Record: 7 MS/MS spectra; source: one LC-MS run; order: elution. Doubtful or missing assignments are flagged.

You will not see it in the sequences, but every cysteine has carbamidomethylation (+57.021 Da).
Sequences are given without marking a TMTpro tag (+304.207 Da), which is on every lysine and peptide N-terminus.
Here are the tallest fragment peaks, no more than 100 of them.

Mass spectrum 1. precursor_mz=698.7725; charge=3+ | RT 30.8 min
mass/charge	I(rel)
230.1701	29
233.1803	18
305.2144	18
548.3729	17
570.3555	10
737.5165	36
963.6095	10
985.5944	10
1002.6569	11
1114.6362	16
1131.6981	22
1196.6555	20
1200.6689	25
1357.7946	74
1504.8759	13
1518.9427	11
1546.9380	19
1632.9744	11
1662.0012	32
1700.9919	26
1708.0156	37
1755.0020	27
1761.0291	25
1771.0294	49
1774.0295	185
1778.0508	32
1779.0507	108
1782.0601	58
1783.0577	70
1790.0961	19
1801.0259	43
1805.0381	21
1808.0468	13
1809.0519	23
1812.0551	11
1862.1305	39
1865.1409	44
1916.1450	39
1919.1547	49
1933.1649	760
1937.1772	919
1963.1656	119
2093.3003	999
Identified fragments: y2 +PK at 548.3729, y6 at 1357.7946, b1 +K at 737.5165, b3 +PE[+21.9819] at 985.5944, b4 +E at 1114.6362, b5 +K at 1546.9380, a5 at 1518.9427, whole tag at 305.2144
Hits:
1) KPEEKPK, carrying a sodium ion in place of a proton (+21.982 Da) at an undetermined site, 40%
Neutral mass: 2093.296 Da

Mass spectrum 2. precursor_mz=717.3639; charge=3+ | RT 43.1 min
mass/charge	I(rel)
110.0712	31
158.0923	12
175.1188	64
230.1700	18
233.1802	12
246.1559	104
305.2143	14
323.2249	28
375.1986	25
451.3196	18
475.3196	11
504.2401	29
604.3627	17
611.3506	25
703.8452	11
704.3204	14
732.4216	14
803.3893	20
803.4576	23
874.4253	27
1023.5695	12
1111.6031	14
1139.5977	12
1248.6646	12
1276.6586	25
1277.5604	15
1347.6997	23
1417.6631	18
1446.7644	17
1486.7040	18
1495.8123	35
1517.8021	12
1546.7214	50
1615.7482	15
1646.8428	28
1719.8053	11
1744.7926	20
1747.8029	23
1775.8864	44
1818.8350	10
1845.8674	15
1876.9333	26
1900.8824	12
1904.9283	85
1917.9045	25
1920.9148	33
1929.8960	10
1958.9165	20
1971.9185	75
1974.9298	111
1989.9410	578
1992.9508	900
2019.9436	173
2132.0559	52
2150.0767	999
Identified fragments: no ion series assigned
Hits: no peptide assigned
Neutral mass: 2149.070 Da

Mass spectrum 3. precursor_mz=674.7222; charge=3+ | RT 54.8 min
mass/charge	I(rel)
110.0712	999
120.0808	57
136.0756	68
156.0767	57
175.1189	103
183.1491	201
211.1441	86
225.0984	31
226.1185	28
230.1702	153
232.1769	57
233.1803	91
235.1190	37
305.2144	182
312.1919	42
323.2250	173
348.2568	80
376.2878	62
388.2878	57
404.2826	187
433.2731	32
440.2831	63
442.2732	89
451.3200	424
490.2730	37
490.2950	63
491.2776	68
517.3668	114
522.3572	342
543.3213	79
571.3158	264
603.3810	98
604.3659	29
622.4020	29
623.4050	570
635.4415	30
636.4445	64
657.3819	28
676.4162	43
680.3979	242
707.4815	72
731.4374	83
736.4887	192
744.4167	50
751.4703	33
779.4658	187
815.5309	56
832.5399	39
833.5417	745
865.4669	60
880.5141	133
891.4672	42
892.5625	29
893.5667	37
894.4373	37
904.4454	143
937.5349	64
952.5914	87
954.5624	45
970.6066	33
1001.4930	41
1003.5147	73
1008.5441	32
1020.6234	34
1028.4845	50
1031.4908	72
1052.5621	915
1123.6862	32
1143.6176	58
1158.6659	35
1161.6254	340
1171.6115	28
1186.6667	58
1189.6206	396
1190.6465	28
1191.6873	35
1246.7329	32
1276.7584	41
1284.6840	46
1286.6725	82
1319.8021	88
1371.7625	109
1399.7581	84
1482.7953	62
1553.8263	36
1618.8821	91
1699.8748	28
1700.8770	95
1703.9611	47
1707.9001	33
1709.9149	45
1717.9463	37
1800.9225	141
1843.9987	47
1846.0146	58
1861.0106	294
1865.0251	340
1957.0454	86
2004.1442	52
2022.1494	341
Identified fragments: y1 +K at 451.3200, y2 +A at 522.3572, y3 +T at 623.4050, y4 +I at 736.4887, y5 +P at 833.5417, y6 +H at 970.6066, y7^2 +D at 543.3213, y12 at 1618.8821, b1 +V at 404.2826, b2 +I at 517.3668, b3 +M[+31.9898] at 680.3979, b4 +V at 779.4658, b5 +T at 880.5141, b6 +G at 937.5349, b7 +D at 1052.5621, b8 +H at 1189.6206, b9 +P at 1286.6725, b10 +I at 1399.7581, y5-18 at 815.5309, y6-18 at 952.5914, b8-18 at 1171.6115, b11-18 at 1482.7953, b12-18 at 1553.8263, a1 at 376.2878, a4 at 751.4703, a8 at 1161.6254, a10 at 1371.7625, p at 2022.1494, int. PI-28 at 183.1491, int. PI at 211.1441, int. HP at 235.1190, int. PIT at 312.1919, imm H at 110.0712, whole tag at 305.2144
Hits:
1) VIM[+31.9898]VTGDHPITAK, 90%
Matched intensity: 62% | Neutral mass: 2021.145 Da

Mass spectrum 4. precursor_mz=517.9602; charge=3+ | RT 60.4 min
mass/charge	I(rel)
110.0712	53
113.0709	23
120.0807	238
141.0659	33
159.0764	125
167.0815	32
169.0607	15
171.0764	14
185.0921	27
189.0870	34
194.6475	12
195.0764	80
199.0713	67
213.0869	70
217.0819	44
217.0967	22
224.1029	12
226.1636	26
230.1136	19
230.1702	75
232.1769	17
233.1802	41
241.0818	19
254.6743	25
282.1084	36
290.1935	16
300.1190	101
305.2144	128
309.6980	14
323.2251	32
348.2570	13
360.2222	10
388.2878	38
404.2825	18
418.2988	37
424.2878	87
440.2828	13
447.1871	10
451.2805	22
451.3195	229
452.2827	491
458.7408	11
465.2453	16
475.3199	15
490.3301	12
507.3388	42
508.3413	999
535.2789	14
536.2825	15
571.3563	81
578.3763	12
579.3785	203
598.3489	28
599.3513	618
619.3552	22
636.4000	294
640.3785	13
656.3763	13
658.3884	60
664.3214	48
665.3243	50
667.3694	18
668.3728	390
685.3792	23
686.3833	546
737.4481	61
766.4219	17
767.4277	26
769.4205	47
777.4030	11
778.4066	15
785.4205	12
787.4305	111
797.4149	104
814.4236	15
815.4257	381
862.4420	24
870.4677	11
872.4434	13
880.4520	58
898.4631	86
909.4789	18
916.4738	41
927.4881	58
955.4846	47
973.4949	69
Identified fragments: y1 +K at 451.3195, y1^2 at 226.1636, y2 +G at 508.3413, y2^2 at 254.6743, y3 +A at 579.3785, y3^2 at 290.1935, y4 +G at 636.4000, y5 +T at 737.4481, b1 +F at 452.2827, b2 +F at 599.3513, b3 +S at 686.3833, b4 +E at 815.4257, b5 +T at 916.4738, b6 +G at 973.4949, y2-18 at 490.3301, y5-18^2 at 360.2222, b3-18 at 668.3728, b4-18 at 797.4149, b5-18 at 898.4631, b6-18 at 955.4846, a1 at 424.2878, a2 at 571.3563, a3 at 658.3884, a4 at 787.4305, int. TG-18 at 141.0659, int. TG at 159.0764, int. SE-28 at 189.0870, int. SE-18 at 199.0713, int. SE at 217.0819, int. TGA at 230.1136, imm F at 120.0807, whole tag at 305.2144
Hits:
1) FFSETGAGK, 99%
Matched intensity: 79% | Neutral mass: 1550.859 Da

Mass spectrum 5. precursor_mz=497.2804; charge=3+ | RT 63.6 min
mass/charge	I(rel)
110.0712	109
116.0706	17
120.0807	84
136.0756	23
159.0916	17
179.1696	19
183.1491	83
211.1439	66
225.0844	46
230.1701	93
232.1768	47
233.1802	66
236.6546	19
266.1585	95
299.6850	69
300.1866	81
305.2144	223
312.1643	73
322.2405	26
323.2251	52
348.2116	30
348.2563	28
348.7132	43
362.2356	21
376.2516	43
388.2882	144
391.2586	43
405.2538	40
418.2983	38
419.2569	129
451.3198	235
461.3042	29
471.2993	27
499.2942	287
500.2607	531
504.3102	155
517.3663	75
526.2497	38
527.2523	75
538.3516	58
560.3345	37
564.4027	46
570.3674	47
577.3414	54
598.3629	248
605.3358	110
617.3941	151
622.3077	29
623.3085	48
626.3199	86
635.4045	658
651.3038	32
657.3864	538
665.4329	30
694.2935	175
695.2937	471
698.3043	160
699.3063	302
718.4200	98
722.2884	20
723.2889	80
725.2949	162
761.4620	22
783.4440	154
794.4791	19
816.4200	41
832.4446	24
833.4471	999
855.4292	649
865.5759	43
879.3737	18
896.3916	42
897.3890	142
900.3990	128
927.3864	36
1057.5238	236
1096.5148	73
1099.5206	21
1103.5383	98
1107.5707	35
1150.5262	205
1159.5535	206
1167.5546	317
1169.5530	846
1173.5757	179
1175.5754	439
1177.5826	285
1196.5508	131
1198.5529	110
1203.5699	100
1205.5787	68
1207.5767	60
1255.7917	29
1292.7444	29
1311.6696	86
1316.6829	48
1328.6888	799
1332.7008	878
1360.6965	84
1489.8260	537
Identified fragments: y1 +K at 451.3198, y2 +S at 538.3516, y3 +P at 635.4045, b1 +N at 419.2569, b2 +W at 605.3358, b3 +L at 718.4200, b4 +D[+21.9819] at 855.4292, y3-18 at 617.3941, a1 at 391.2586, a2 at 577.3414, p at 1489.8260, imm W at 159.0916, whole tag at 305.2144
Hits:
1) NWLDPSK, carrying a sodium ion in place of a proton (+21.982 Da) at an undetermined site, 40%
Neutral mass: 1488.819 Da

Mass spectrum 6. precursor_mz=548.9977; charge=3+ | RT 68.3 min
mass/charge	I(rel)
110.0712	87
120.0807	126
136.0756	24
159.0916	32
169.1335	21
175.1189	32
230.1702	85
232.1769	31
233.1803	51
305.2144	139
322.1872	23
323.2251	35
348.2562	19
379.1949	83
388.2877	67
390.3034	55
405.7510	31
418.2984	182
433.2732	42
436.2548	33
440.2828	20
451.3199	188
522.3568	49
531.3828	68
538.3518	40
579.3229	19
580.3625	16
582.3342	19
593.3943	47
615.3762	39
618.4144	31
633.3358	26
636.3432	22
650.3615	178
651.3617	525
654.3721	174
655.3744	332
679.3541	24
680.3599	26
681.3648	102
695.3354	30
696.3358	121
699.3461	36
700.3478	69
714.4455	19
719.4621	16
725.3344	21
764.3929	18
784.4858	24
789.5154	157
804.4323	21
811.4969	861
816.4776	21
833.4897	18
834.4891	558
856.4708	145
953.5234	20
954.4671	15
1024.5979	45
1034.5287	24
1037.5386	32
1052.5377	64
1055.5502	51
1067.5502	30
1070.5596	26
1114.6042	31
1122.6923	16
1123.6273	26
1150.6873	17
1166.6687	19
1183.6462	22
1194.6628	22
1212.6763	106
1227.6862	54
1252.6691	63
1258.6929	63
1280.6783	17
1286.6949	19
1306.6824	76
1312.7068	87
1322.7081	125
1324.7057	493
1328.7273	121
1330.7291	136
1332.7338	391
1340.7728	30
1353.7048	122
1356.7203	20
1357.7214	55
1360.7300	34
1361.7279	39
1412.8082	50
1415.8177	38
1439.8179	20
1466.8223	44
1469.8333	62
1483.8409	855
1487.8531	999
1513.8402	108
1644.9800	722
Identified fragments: y1 +K at 451.3199, y2 +A at 522.3568, y3 +A at 593.3943, y5 +PV at 789.5154, y8 +STD[+21.9819] at 1114.6042, y9 +L at 1227.6862, b1 +L at 418.2984, b2 +L at 531.3828, b3 +S at 618.4144, b4 +T at 719.4621, b5 +D[+21.9819] at 856.4708, b6 +P at 953.5234, b8 +VA at 1123.6273, b9 +A at 1194.6628, a1 at 390.3034, a9 at 1166.6687, p at 1644.9800, whole tag at 305.2144
Hits:
1) LLSTDPVAAK + a sodium ion in place of a proton (+21.982 Da) (site open), 40%
Neutral mass: 1643.971 Da

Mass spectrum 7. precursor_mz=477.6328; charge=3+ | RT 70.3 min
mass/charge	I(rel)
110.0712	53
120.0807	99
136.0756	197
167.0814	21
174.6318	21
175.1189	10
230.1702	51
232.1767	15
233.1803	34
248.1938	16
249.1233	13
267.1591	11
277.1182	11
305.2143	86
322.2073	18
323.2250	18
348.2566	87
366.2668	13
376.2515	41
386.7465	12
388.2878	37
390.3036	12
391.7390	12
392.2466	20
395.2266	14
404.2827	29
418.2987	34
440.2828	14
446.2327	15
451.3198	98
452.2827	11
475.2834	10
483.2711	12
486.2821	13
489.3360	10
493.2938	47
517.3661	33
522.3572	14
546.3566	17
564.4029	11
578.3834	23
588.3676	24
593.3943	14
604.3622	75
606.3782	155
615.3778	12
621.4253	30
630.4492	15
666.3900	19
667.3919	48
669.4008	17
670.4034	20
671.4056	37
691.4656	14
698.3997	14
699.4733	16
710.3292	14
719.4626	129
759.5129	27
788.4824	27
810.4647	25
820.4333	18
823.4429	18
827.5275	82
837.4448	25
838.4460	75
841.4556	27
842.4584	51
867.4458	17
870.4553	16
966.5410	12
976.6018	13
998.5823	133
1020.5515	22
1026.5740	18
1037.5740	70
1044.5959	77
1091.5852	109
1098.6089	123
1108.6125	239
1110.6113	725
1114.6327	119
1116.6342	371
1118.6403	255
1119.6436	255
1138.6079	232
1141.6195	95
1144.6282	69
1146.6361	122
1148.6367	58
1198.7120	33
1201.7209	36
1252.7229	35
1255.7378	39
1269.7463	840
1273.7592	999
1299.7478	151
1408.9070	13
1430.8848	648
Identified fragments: no ion series assigned
Hits: unidentified
Neutral mass: 1429.877 Da

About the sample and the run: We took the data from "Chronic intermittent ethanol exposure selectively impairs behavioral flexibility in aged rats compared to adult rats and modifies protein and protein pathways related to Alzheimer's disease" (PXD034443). In terms of species, the sample is from Rattus norvegicus. Sample conditions: material: hippocampus; time: aged (70 weeks old at start); tmt mix: ethanol gavage and water gavage rats; fraction: 12. Digested with trypsin. The data come from Q Exactive HF.